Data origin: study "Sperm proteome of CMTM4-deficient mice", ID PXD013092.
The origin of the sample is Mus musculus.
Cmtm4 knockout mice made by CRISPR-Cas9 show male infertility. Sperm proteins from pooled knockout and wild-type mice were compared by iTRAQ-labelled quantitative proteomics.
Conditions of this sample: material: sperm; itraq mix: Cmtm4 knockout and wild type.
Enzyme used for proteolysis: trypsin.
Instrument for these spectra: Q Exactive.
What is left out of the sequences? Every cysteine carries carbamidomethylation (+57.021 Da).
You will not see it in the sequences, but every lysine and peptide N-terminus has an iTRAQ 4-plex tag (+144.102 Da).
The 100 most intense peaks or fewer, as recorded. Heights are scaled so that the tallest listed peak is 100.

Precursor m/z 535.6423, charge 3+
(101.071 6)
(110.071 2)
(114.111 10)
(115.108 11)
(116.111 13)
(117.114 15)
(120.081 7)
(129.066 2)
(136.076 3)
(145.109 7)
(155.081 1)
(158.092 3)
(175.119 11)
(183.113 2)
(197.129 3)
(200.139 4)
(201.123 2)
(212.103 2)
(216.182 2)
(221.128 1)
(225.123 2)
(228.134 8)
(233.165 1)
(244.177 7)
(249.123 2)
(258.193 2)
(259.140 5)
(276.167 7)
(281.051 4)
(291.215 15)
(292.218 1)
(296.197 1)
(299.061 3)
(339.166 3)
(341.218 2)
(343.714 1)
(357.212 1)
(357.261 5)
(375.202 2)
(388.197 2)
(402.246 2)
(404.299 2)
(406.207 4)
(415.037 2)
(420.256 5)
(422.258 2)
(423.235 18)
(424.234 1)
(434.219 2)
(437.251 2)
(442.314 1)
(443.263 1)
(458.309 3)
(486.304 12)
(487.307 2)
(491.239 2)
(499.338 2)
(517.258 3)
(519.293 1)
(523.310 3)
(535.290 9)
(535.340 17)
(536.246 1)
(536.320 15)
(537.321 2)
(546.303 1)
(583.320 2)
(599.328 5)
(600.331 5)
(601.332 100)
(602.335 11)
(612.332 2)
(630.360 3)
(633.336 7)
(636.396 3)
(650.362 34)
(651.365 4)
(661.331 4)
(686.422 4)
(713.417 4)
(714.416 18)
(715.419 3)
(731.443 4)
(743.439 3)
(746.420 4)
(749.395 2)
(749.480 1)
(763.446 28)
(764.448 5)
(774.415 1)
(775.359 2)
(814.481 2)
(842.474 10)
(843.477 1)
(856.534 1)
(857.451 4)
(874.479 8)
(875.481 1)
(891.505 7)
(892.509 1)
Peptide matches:
1. VLEDIQLNLFTR [99%]
Modified residues: only the fixed ones | Monoisotopic mass: 1603.9055 Da | Bond coverage: 10 of 11 | Protein match: Bifunctional glutamate/proline--tRNA ligase (Eprs1, Q8CGC7) | Protein's organism: Mus musculus | Neutral mass: 1603.905 Da | Stretches of unproven order: N8-L9
Peak identities:
101.071,imm Q
114.111,tag reporter
115.108,tag reporter
116.111,tag reporter
117.114,tag reporter
120.081,imm F
145.109,whole tag
158.092,y1-NH3
175.119,y1
200.139,internal LN-CO
216.182,a1
221.128,internal FT-CO
228.134,internal LN
244.177,b1
249.123,internal FT
259.140,y2-NH3
276.167,y2
341.218,internal LNL
357.261,b2
375.202,internal NLF
406.207,y3-NH3
423.235,y3
424.234,y3 M+1
437.251,y7-H2O 2+
458.309,a3
486.304,b3
487.307,b3 M+1
519.293,y4-NH3
583.320,b4-H2O
601.332,b4
602.335,b4 M+1
633.336,y5-NH3
650.362,y5
651.365,y5 M+1
686.422,a5
714.416,b5
715.419,b5 M+1
746.420,y6-NH3
763.446,y6
764.448,y6 M+1
814.481,a6
842.474,b6
843.477,b6 M+1
874.479,y7-NH3
875.481,y7-NH3 M+1
891.505,y7
892.509,y7 M+1